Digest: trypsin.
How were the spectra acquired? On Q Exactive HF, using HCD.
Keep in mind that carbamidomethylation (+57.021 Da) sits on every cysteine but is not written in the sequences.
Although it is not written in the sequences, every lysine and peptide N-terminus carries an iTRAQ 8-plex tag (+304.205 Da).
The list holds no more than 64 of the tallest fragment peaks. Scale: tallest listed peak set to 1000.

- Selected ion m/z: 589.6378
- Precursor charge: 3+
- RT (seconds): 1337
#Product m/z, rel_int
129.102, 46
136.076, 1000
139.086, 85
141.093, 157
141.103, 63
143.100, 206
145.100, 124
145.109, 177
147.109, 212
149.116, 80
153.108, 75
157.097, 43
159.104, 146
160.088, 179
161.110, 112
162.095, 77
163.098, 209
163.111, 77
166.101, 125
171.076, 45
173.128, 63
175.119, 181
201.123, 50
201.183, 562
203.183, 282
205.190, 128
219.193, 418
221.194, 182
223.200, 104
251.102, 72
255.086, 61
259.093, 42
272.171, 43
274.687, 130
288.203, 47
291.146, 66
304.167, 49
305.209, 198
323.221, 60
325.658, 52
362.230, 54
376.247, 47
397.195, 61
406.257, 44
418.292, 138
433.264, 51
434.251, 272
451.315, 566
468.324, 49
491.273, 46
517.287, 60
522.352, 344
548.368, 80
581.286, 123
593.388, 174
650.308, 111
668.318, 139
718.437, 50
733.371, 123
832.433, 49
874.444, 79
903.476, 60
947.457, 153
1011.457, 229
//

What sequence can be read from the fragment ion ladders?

Precursor m/z = 589.6378, charge = 3+, neutral mass = 1765.892 Da.

Here is the y series, read from the C-terminus and starting from water plus a proton (19.018):
y1 451.315: +432.297 = K(+304.21)
y2 522.352: +71.037 = A
y3 593.388: +71.036 = A
Whole peptide (MH+) minus the last y ion: 1173.51 = an unassigned stretch

Reading the b ions from the N-terminus, with a proton (1.007) as the start:
b1 434.251: +433.244 = tentatively E, after taking off the terminal +304.21
b2 581.286: +147.035 = M(+15.99)
b3 668.318: +87.032 = S
b 1011.457: +343.139 = an unassigned stretch

The complement of y 593.388 lies 163.06 from b 1011.457: Y

Sequence with mass gaps: <gap 433.244>M[Oxidation]S<gap 343.139>YAAK.

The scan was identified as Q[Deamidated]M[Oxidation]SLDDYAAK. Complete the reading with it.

Gap 433.244 -> [iTRAQ8plex]-Q[Deamidated] (433.248)
Gap 343.139 -> LDD (343.138)
Its calculated mass is 1765.902 Da, and the precursor gives 1765.892.

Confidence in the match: very strong
Fragment annotation: 451.315 -> y1, 522.352 -> y2, 593.388 -> y3, 434.251 -> b1, 581.286 -> b2, 668.318 -> b3, 1011.457 -> b6, 517.287 -> b2-CH4SO, 650.308 -> b3-H2O, 832.433 -> b5-CH4SO, 947.457 -> b6-CH4SO, 406.257 -> a1, 136.076 -> imm(Y), 305.209 -> intact tag